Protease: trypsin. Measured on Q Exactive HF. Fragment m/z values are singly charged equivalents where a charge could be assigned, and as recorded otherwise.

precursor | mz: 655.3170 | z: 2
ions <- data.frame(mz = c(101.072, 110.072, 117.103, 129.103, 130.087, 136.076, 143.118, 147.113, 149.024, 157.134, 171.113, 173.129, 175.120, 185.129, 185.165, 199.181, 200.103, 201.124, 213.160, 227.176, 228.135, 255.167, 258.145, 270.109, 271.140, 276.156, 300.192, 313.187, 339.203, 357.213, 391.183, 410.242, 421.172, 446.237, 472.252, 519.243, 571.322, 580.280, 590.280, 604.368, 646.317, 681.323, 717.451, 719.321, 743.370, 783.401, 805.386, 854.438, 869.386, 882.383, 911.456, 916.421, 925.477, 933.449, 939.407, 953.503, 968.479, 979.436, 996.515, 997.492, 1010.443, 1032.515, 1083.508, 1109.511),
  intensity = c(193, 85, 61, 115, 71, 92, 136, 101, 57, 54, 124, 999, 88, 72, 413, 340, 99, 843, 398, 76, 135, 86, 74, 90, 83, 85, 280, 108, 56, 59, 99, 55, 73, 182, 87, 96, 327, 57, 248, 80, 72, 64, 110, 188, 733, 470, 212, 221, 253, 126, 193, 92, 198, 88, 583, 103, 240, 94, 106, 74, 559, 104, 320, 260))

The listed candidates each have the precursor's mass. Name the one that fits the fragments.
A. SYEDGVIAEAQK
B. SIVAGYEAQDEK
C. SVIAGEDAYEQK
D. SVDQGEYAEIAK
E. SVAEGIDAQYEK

Answer: B
Matched b and y ion counts: 1 for A, 12 for B, 6 for C, 1 for D and 4 for E.

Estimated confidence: 0.99
Peaks accounted for:
- 101.072: imm. Q
- 129.103: y1-H2O
- 130.087: y1-NH3
- 136.076: imm. Y
- 147.113: y1
- 173.129: a2
- 201.124: b2
- 228.135: VAG internal
- 258.145: y2-H2O
- 276.156: y2
- 300.192: b3
- 391.183: y3
- 410.242: b5-H2O
- 421.172: AGYE internal
- 519.243: y4
- 590.280: y5
- 646.317: precursor-H2O²⁺
- 719.321: y6
- 882.383: y7
- 939.407: y8
- 1010.443: y9
- 1109.511: y10